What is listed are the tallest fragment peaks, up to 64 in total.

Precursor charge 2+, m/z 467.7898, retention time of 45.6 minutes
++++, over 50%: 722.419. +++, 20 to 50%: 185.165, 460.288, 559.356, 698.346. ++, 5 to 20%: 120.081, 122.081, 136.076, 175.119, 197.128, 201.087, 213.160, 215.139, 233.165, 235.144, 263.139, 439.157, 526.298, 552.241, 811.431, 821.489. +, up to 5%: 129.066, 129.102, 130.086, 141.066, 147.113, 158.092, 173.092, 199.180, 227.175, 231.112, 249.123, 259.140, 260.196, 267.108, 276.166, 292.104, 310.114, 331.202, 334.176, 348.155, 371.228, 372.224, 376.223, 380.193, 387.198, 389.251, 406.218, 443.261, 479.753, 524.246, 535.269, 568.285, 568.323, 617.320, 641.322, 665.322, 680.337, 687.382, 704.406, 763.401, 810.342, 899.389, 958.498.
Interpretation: LVYVALTR
Confidence: 99%
Also possible: nothing close
Mods: none | Formula: C44H75N11O11 | Calculated monoisotopic mass: 933.5648 Da | Mass error: +0.3 ppm | Intensity explained: 67% | Species: Staphylococcus aureus | Observed mass: 933.565 Da | Order not fixed by the main ion series: none
Fragment annotation:
  722.419 y6
  185.165 a2
  460.288 y4
  559.356 y5
  136.076 Imm-Y
  213.160 b2
  235.144 int VY-CO
  197.128 int LT-H2O
  821.489 y7
  175.119 y1
  215.139 int LT
  263.139 int VY
  334.176 int YVA
  389.251 y3
  259.140 y2-NH3
  376.223 b3
  276.166 y2
  372.224 y3-NH3
  443.261 y4-NH3
  158.092 y1-NH3
  704.406 y6-H2O
Looks chimeric with: EIAEFIGDHEIK [z=3] - y1 147.113, y2 260.196, y4 526.298, y5 641.322, y6 698.346, y7 811.431, y8 958.498

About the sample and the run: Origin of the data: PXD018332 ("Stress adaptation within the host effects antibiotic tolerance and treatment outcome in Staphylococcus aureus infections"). The sample was sourced from Staphylococcus aureus. Recorded for this sample: extract: insoluble protein fraction, trypsin digest. Digestion: trypsin. Measurements were performed with Q Exactive as the instrument.